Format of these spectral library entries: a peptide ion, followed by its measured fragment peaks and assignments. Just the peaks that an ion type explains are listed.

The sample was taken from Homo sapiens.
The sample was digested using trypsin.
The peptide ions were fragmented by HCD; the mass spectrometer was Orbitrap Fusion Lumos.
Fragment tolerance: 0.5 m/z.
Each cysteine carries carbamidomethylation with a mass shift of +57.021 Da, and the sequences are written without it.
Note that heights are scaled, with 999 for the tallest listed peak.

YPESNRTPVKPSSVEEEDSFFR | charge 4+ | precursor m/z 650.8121
[157.01,243] = y1-18
[175.00,335] = y1
[233.07,405] = a2
[322.13,471] = y2
[451.26,387] = y3-18
[469.23,340] = y3
[473.34,276] = b8^2
[556.21,927] = y4
[635.24,536] = b11^2
[671.36,999] = y5
[672.33,237] = y5 M+1
[800.28,473] = y6
[929.39,854] = y7
[1058.50,566] = y8
[1059.40,276] = y8 M+1
[1428.70,349] = y12
[1429.86,249] = y12 M+1
P(correct): 99%

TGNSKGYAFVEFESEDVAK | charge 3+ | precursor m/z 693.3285
[159.01,413] = b2
[218.10,623] = y2
[245.11,410] = a3
[317.15,676] = y3
[360.09,268] = b4
[390.19,267] = b8^2
[432.14,231] = y4
[648.29,999] = y6
[649.13,300] = y6 M+1
[777.43,505] = y7
[779.48,278] = b8
[924.43,840] = y8
[925.53,361] = y8 M+1
[1053.57,319] = y9
[1054.40,252] = y9 M+1
P(correct): 99%